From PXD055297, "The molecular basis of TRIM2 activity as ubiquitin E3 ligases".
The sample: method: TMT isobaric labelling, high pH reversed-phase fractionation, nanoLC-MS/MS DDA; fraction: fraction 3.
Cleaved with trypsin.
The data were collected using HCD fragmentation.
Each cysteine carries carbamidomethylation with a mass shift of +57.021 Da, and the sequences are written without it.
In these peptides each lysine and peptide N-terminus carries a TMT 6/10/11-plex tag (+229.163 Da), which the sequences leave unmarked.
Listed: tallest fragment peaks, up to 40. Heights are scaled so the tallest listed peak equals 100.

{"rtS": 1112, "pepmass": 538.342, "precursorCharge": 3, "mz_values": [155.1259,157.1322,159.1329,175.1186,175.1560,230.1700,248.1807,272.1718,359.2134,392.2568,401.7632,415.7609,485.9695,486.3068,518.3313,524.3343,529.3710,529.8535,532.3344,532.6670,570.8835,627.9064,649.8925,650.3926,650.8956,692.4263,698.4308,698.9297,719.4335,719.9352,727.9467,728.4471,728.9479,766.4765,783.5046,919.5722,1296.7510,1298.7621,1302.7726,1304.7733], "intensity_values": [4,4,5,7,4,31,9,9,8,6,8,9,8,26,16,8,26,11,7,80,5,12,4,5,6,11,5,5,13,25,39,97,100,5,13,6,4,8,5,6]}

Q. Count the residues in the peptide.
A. 8 residues.

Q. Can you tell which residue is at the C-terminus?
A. It is arginine (R).

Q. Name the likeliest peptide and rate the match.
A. ENKPGKPR
Estimated confidence: 0.99
Runners-up: none in contention

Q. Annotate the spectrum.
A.
175.1186: y(1)
272.1718: y(2)
783.5046: y(5)
392.2568: y(5)^2
570.8835: y(6)^2
627.9064: y(7)^2
359.2134: b(1)
415.7609: b(3)^2
766.4765: y(5)-17
532.3344: p-18^3
532.6670: p-17^3
230.1700: whole tag

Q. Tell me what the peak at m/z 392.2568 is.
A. The signal at m/z 392.2568 is annotated y(5)^2: the last 5 residues (PGKPR), charge 2+.

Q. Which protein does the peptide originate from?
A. Chromodomain-helicase-DNA-binding protein 3 (CHD3, Q12873, Homo sapiens), residues 59 to 66; number of other genes with the same peptide: 1.